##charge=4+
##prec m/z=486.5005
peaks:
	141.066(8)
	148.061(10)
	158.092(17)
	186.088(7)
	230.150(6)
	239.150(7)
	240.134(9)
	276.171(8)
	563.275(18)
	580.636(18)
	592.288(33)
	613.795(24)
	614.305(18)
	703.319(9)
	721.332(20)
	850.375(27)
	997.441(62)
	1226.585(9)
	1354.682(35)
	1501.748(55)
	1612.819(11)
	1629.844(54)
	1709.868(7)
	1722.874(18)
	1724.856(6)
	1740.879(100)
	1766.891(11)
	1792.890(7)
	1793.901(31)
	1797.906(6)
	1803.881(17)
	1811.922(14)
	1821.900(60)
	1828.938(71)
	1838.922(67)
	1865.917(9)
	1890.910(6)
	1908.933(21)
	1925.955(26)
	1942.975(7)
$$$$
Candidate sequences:
#1 NAQKFKTKFEEC[Carbamidomethyl]RKE, firm
PTMs: carbamidomethylation on C12; Chemical formula: C84H135N25O26S; Mass error: -0.1 ppm; Share of listed intensity explained: 63%; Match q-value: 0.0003; Species: Homo sapiens
Fragment annotation:
148.061 y(1)
158.092 a(2)
186.088 b(2)
230.150 internal KT
276.171 internal KF
563.275 y(8)++
592.288 y(4)
613.795 y(9)++
703.319 y(5)-H2O
721.332 y(5)
850.375 y(6)
997.441 y(7)
1226.585 y(9)
1354.682 y(10)
1501.748 y(11)
1612.819 y(12)-NH3
1629.844 y(12)
1740.879 y(13)-NH3
1811.922 y(14)-NH3
1828.938 y(14)
1942.975 parent

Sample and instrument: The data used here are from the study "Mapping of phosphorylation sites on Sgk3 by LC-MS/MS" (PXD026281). Organism: Homo sapiens. The digest was prepared with Glu-C. MS instrument: Q Exactive. Fragment m/z values are singly charged equivalents where a charge could be assigned, and as recorded otherwise.